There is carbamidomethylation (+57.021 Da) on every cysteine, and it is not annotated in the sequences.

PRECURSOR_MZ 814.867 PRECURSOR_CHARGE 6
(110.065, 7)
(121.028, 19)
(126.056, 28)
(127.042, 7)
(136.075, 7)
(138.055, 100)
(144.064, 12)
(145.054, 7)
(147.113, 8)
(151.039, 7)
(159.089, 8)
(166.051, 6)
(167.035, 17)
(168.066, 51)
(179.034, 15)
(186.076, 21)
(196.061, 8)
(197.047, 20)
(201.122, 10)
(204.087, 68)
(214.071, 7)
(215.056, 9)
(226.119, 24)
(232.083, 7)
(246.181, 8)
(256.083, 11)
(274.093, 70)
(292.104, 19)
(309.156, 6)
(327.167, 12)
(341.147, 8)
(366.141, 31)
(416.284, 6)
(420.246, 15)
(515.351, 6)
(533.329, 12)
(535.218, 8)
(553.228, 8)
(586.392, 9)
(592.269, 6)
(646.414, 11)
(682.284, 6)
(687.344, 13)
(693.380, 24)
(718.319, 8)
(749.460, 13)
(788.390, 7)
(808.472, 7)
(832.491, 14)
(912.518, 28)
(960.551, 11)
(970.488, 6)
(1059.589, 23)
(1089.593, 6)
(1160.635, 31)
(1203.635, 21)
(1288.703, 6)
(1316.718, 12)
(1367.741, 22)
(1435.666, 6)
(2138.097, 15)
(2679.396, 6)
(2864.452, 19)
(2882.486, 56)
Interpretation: MVSHHN(+2204.77)LTTGATLINEQWLLTTAK - 90%
Modifications: an N-glycan of composition HexNAc4Hex5NeuAc2 on N6; Calculated mass: 4883.1575 Da; Intensity explained: 53%; Cleavages seen: 10 of 23; Observed mass: 4883.158 Da; Order not shown by the fragments: M1-H5, N6-L13, T21-A23
Fragment ions:
(110.065, 7) none
(121.028, 19) none
(126.056, 28) none
(127.042, 7) none
(136.075, 7) none
(138.055, 100) HexNAc fragment
(144.064, 12) HexNAc fragment
(145.054, 7) none
(147.113, 8) y1
(151.039, 7) none
(159.089, 8) immonium W
(166.051, 6) none
(167.035, 17) none
(168.066, 51) HexNAc-2H2O
(179.034, 15) none
(186.076, 21) HexNAc-H2O
(196.061, 8) none
(197.047, 20) none
(201.122, 10) y2-NH3
(204.087, 68) HexNAc
(214.071, 7) none
(215.056, 9) none
(226.119, 24) none
(232.083, 7) none
(246.181, 8) none
(256.083, 11) none
(274.093, 70) NeuAc-H2O
(292.104, 19) NeuAc
(309.156, 6) none
(327.167, 12) none
(341.147, 8) none
(366.141, 31) HexHexNAc
(416.284, 6) none
(420.246, 15) y4
(515.351, 6) none
(533.329, 12) y5
(535.218, 8) none
(553.228, 8) none
(586.392, 9) none
(592.269, 6) b5
(646.414, 11) y6
(682.284, 6) none
(687.344, 13) none
(693.380, 24) none
(718.319, 8) none
(749.460, 13) none
(788.390, 7) none
(808.472, 7) none
(832.491, 14) y7
(912.518, 28) none
(960.551, 11) y8
(970.488, 6) none
(1059.589, 23) none
(1089.593, 6) y9
(1160.635, 31) none
(1203.635, 21) y10
(1288.703, 6) none
(1316.718, 12) y11
(1367.741, 22) none
(1435.666, 6) none
(2138.097, 15) none
(2679.396, 6) Y0
(2864.452, 19) none
(2882.486, 56) Y1

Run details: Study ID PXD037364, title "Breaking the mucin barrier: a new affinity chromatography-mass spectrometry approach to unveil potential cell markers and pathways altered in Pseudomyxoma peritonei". The study covers Homo sapiens and Trypanosoma cruzi cruzi. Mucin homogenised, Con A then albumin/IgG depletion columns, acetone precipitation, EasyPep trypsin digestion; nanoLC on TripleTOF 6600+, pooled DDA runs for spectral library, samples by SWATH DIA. Proteins were cut into peptides with trypsin. Instrument used: TripleTOF 6600.